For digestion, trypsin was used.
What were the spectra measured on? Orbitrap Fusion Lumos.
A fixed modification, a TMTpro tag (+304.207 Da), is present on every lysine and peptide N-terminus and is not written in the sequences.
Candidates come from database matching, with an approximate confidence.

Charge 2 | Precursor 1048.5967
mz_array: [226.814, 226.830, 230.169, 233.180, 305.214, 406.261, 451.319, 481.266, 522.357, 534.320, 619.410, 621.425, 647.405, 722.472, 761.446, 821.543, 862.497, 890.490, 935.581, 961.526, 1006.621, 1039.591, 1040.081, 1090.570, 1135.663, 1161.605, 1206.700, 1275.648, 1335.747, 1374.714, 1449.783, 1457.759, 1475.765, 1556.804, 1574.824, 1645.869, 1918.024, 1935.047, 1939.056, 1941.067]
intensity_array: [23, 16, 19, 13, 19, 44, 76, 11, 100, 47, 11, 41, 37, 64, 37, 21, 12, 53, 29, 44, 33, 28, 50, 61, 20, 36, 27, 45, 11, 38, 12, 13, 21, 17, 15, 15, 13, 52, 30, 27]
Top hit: TQLNEAEANVTVAK
Confidence: 99%
Could also be: none close
Modified residues: only the fixed ones
Elemental formula: C78[13C]14H156N20[15N]4O30
Precursor error: +0.9 ppm
Share of listed intensity explained: 83%
Cleavages seen: 13 of 13
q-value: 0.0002
Precursor neutral mass: 2095.179 Da
Order not fixed by the main ion series: none
Annotated peaks:
305.21	tag ion
406.26	b1
451.32	y1
522.36	y2
534.32	b2
619.41	a3
621.43	y3
647.41	b3
722.47	y4
761.45	b4
821.54	y5
862.50	a5
890.49	b5
935.58	y6
961.53	b6
1006.62	y7
1039.59	p-H2O²⁺
1040.08	p-NH3²⁺
1090.57	b7
1135.66	y8
1161.61	b8
1206.70	y9
1275.65	b9
1335.75	y10
1374.71	b10
1449.78	y11
1457.76	b11-H2O
1475.77	b11
1574.82	b12
1645.87	b13